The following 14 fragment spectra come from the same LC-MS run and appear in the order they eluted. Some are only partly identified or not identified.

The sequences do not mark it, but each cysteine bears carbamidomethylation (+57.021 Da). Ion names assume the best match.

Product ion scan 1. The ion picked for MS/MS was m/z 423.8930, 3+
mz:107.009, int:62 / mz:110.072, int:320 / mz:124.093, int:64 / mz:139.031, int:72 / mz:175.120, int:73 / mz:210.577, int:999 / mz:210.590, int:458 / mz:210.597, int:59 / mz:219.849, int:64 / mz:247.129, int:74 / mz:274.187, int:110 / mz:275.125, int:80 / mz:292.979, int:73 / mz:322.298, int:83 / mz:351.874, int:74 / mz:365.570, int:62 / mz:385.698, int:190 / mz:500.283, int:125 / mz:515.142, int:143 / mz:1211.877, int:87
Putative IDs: unknown
Neutral mass: 1268.657 Da

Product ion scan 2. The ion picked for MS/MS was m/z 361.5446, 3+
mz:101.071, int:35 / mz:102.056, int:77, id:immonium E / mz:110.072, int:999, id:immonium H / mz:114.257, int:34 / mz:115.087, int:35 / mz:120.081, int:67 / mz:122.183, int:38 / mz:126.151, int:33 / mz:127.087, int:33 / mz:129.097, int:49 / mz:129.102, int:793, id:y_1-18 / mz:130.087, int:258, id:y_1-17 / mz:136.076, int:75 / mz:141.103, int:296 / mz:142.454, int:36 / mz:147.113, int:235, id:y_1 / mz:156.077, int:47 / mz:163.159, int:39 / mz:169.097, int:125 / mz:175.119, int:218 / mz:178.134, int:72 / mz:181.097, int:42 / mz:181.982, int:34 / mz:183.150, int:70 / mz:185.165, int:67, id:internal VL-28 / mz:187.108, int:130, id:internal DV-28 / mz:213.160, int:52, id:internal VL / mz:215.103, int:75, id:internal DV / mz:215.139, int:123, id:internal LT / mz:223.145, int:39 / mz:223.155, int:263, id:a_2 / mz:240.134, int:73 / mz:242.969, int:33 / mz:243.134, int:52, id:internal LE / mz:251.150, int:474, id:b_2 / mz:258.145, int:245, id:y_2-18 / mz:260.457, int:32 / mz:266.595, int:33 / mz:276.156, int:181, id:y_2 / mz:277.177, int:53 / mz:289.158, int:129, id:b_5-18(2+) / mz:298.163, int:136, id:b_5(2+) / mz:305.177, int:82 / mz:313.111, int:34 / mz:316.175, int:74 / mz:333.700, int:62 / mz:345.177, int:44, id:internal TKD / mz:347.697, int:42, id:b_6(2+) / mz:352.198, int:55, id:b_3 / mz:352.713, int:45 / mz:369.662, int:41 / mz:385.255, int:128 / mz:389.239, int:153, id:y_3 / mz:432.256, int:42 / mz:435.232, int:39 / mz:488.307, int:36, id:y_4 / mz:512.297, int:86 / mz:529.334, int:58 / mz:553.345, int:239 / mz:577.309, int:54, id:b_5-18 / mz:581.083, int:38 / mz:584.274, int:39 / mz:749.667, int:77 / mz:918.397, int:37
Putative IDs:
1) HLTKDVLEK - 95%
Share of listed intensity explained: 63%; Neutral mass: 1081.612 Da

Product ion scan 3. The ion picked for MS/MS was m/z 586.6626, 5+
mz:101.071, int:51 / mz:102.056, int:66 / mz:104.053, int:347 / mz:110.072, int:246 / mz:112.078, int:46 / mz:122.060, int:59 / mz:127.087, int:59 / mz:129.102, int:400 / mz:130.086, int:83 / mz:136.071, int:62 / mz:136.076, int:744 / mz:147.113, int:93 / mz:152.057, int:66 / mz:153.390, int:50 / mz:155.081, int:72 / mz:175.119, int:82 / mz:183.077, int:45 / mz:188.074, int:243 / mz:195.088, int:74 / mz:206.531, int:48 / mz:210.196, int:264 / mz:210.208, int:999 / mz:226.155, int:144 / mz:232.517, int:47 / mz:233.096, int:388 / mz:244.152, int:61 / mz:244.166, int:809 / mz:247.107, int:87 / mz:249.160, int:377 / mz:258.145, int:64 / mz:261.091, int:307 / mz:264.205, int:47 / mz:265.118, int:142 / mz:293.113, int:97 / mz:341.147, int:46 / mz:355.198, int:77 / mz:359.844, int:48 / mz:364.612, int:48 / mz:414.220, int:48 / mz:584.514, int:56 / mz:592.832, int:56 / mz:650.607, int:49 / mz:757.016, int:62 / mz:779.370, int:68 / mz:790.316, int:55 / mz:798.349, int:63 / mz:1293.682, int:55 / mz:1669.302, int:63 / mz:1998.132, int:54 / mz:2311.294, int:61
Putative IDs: none found
Neutral mass: 2928.277 Da

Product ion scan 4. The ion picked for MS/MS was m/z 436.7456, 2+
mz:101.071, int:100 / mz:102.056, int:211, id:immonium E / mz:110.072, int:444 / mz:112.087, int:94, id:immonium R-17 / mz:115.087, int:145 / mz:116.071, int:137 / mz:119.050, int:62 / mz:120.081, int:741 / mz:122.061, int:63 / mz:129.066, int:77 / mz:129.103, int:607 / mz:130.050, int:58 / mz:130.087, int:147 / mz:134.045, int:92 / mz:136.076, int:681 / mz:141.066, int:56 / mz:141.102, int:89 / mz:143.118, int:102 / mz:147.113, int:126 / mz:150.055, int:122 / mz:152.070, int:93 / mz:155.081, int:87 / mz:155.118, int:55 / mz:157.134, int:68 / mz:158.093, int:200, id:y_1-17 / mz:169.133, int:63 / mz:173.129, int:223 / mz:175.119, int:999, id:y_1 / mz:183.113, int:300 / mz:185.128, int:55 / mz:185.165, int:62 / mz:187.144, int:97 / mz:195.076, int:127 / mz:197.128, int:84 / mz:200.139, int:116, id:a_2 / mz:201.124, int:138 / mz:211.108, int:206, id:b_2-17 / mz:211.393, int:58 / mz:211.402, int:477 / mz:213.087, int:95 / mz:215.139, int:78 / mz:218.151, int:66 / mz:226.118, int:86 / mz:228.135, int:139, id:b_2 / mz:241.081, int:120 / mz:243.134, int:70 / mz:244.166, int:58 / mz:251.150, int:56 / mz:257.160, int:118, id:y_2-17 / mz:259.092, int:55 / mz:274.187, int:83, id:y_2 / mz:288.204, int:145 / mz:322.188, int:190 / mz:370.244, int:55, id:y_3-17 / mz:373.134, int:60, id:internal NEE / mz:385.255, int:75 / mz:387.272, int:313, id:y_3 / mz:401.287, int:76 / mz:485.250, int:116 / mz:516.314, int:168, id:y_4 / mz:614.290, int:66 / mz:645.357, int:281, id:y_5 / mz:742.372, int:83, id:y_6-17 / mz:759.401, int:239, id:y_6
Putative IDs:
1) LNEELVR - 98%
Share of listed intensity explained: 32%; Neutral mass: 871.477 Da

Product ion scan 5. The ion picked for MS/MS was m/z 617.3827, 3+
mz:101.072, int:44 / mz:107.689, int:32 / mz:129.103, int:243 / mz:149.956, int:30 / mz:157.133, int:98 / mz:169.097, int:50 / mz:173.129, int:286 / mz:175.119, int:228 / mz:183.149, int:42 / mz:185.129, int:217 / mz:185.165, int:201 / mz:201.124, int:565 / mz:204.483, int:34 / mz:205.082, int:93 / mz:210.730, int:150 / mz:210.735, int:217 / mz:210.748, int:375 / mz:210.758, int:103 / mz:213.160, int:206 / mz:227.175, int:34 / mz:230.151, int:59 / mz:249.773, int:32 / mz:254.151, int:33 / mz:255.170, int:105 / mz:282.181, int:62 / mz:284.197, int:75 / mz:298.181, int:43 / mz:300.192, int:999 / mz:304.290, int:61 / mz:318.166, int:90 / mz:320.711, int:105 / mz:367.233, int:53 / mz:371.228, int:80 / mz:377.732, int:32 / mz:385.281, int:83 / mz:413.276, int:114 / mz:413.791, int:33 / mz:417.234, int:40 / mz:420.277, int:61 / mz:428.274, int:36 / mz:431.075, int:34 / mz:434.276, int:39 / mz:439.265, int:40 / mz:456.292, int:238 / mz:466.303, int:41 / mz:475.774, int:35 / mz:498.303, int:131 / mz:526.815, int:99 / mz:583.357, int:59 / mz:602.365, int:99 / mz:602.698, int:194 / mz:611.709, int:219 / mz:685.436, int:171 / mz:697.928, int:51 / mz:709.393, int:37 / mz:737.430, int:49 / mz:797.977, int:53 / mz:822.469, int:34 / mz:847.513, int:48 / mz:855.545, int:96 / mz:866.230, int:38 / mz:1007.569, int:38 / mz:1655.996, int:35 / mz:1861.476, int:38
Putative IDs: no reliable match
Neutral mass: 1849.126 Da

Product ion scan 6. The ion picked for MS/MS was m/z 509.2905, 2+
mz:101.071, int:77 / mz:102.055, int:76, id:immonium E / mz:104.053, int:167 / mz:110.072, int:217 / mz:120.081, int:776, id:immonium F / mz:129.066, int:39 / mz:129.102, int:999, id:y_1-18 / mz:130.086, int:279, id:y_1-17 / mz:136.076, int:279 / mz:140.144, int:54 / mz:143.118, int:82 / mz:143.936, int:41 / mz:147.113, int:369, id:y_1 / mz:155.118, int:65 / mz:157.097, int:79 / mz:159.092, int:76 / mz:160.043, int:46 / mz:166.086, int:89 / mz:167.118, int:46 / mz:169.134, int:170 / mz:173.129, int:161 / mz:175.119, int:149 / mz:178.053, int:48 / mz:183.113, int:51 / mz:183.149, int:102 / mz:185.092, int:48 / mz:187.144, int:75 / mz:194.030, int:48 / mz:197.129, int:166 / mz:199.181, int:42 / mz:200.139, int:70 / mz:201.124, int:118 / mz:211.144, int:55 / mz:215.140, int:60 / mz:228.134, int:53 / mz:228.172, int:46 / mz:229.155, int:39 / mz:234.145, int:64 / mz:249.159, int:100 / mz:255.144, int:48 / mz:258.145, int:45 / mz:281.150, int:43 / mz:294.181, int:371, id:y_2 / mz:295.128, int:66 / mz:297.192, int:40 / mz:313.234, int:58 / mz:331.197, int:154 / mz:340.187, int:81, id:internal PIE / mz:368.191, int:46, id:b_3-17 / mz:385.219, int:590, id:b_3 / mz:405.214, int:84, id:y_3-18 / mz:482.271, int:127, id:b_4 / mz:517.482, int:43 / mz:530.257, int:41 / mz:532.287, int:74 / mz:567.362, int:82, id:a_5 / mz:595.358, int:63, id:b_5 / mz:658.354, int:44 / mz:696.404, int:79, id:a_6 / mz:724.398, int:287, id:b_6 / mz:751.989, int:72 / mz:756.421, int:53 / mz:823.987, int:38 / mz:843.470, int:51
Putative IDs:
1) RLDPIEFK - 85%
2) another sequence or form - 15%
Share of listed intensity explained: 53%; Neutral mass: 1016.566 Da

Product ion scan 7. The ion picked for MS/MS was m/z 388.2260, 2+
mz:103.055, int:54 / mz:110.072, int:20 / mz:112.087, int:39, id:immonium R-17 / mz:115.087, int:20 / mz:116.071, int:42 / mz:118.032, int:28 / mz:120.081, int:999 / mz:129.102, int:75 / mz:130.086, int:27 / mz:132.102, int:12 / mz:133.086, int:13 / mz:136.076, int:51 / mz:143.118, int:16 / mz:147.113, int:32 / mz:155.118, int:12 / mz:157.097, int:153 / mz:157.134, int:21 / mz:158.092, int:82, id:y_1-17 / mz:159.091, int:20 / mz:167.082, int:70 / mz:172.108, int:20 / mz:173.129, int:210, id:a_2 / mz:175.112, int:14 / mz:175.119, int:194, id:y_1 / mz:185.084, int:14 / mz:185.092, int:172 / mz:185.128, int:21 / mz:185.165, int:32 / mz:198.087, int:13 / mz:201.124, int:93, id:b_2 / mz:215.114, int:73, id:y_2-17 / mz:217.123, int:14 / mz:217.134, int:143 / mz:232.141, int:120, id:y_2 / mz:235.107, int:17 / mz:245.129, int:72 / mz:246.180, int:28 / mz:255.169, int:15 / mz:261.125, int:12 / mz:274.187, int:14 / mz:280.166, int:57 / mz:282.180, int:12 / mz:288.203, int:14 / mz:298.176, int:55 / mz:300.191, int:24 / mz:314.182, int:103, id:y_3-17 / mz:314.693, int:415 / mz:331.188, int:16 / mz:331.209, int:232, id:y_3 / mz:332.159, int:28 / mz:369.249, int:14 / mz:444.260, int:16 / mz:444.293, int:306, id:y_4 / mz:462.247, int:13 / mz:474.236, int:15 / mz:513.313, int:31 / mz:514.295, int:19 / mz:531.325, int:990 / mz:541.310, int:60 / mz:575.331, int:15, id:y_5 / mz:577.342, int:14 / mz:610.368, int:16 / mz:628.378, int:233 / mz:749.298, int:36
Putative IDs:
1) ISMLVGR - 80%
2) another sequence or form - 20%
Neutral mass: 774.437 Da

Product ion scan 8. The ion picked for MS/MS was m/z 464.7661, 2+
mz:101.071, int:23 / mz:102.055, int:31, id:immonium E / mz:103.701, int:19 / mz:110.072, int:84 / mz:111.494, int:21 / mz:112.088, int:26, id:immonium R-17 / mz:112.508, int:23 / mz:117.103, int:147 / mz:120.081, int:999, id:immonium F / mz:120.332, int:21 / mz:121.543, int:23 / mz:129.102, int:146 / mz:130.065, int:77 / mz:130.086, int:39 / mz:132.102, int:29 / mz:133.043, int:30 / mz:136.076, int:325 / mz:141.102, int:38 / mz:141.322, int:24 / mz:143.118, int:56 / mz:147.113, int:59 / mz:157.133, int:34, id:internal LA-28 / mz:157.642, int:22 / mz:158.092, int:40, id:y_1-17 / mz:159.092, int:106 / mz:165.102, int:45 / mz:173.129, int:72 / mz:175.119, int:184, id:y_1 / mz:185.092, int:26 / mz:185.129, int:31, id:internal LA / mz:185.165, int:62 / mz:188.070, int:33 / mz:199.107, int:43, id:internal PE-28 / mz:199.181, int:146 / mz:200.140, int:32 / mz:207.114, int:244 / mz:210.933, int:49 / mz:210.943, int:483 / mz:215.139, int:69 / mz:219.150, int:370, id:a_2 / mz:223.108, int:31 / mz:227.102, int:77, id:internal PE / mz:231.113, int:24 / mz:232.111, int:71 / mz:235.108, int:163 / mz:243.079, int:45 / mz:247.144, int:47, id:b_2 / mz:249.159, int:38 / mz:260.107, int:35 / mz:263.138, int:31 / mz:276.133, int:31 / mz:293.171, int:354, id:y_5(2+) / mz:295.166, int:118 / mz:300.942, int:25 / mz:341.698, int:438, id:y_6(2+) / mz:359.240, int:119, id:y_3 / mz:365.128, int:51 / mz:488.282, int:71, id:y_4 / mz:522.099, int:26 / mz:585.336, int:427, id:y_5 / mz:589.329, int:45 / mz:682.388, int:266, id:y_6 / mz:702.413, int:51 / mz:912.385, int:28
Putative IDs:
1) FVPPELAR - 80%
2) another sequence or form - 20%
Neutral mass: 927.518 Da

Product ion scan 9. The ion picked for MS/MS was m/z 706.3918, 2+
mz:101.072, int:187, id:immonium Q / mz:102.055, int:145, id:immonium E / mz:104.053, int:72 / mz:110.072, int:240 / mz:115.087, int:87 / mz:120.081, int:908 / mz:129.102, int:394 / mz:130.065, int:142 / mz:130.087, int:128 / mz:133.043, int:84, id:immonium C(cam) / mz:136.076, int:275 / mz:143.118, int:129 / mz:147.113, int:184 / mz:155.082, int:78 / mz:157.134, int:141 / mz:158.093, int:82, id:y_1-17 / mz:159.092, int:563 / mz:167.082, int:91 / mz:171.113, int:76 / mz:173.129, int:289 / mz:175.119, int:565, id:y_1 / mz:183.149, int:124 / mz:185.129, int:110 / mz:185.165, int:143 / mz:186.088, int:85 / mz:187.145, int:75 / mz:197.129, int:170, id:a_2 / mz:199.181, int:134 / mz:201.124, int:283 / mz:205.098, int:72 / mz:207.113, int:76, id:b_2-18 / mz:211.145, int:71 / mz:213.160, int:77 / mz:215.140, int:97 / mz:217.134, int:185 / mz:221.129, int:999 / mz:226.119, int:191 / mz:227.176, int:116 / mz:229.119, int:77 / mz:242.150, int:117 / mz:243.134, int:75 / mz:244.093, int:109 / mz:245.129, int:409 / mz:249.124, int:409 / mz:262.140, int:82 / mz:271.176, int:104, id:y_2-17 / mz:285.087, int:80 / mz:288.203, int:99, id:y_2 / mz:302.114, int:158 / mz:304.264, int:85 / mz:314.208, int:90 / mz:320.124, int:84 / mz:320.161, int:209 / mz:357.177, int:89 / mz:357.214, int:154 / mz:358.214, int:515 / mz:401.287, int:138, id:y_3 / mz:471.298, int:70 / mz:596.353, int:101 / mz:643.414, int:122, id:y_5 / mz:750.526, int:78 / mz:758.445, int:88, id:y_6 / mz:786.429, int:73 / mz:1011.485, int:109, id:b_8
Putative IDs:
1) (pyro)-QLICRDLELLR - 70%
2) another sequence or form - 30%
Neutral mass: 1410.769 Da

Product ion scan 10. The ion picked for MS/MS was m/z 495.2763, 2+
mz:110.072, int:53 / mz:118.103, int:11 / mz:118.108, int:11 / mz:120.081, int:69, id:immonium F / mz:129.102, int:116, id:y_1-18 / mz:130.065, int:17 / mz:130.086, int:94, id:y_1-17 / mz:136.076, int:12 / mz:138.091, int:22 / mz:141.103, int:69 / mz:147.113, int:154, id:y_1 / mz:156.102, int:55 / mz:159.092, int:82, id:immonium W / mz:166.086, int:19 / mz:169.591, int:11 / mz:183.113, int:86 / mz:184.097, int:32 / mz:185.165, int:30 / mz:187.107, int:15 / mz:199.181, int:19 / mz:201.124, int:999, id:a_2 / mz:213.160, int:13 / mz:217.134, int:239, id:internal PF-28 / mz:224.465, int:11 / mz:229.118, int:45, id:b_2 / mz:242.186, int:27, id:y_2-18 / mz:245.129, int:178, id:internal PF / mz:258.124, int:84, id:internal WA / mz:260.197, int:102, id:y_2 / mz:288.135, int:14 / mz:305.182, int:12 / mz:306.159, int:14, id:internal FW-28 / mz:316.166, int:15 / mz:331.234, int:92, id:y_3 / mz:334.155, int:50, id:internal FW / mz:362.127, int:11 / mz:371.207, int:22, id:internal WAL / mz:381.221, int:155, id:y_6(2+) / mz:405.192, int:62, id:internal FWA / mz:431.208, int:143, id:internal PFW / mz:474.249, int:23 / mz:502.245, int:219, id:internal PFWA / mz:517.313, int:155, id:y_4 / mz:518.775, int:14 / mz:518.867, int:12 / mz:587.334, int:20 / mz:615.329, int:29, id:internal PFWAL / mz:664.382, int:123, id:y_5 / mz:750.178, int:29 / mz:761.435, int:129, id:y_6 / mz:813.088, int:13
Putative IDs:
1) DLPFWALK - 95%
Share of listed intensity explained: 84%; Neutral mass: 988.538 Da

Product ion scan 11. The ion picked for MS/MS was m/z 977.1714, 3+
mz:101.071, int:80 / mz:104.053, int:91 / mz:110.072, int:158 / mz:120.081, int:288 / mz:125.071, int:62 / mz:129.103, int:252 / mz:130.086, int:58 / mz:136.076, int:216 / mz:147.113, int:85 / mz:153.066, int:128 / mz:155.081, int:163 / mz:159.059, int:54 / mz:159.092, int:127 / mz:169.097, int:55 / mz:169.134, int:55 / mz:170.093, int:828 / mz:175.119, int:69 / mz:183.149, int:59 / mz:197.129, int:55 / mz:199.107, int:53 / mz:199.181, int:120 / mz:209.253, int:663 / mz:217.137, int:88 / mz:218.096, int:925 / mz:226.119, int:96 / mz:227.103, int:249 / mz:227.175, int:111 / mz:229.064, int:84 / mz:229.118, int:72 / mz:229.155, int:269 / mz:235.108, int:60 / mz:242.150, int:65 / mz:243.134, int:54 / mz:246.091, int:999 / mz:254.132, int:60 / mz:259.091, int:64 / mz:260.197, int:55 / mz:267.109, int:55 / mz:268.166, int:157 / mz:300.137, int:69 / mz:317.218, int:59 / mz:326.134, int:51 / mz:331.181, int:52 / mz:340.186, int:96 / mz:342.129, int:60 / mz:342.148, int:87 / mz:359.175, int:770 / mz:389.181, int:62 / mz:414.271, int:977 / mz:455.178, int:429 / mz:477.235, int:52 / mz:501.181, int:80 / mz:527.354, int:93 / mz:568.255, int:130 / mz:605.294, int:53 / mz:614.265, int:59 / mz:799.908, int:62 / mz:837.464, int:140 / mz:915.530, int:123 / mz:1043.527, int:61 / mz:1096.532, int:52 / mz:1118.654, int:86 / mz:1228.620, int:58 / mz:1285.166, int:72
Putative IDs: unknown
Neutral mass: 2928.492 Da

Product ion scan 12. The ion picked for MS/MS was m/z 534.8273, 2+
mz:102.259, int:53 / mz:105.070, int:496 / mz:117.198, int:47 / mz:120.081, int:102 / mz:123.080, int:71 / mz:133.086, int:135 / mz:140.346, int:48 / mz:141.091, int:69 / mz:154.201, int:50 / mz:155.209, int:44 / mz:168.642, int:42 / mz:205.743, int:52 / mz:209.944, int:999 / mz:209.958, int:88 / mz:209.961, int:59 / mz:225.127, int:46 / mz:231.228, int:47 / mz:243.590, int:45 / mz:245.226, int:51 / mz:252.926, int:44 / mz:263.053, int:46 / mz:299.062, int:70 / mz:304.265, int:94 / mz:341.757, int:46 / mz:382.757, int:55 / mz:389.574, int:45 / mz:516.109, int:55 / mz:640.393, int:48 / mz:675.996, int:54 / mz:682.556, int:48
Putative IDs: unassigned
Neutral mass: 1067.640 Da

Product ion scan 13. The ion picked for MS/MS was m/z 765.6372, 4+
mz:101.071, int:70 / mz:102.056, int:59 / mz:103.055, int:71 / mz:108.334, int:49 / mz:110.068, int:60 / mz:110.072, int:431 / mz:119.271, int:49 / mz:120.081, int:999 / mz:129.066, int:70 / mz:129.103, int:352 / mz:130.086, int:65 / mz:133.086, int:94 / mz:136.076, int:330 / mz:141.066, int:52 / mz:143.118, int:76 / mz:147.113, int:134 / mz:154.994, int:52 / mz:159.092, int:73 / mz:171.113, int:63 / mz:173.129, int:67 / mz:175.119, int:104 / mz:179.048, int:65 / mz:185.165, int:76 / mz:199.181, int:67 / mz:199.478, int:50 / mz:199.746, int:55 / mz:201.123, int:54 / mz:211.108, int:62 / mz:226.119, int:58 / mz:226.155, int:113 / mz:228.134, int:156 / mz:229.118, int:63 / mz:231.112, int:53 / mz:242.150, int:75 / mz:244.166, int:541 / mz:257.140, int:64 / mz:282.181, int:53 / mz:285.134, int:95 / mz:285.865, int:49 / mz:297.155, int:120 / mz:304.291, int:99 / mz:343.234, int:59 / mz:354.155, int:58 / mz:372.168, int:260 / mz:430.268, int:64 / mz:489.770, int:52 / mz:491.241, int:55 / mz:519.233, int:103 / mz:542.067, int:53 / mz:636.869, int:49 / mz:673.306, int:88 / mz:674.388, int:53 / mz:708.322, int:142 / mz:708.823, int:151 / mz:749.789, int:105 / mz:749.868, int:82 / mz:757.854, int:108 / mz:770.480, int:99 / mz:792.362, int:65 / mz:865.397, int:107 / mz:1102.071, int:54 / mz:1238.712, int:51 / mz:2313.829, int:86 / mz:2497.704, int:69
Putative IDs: unknown
Neutral mass: 3058.520 Da

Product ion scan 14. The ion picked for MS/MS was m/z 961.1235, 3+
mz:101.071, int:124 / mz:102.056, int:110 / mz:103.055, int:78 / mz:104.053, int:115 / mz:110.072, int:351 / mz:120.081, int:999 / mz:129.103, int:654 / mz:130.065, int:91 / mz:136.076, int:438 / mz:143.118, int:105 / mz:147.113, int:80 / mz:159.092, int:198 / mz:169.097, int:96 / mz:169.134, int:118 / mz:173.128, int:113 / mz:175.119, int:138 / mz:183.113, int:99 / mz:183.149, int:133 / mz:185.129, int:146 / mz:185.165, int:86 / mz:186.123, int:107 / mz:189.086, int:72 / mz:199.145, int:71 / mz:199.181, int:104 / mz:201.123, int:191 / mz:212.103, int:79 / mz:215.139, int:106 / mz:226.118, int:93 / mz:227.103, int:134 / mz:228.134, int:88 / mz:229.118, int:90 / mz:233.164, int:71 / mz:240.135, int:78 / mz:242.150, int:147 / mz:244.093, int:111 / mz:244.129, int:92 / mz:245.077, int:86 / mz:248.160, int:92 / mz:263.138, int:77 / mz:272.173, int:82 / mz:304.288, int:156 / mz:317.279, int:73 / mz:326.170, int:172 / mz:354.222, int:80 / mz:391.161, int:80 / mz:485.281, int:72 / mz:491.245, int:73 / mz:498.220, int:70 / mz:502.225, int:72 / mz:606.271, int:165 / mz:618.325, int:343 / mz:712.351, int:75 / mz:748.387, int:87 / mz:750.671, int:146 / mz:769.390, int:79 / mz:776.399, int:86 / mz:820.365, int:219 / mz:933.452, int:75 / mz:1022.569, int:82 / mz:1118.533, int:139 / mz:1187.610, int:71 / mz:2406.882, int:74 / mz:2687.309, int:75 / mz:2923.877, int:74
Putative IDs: none found
Neutral mass: 2880.349 Da

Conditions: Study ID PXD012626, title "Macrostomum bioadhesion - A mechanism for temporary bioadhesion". The sample analysed here came from Macrostomum lignano. Conditions of this sample: strain: DV1. Digest: trypsin. MS/MS on Q Exactive, fragmentation by HCD.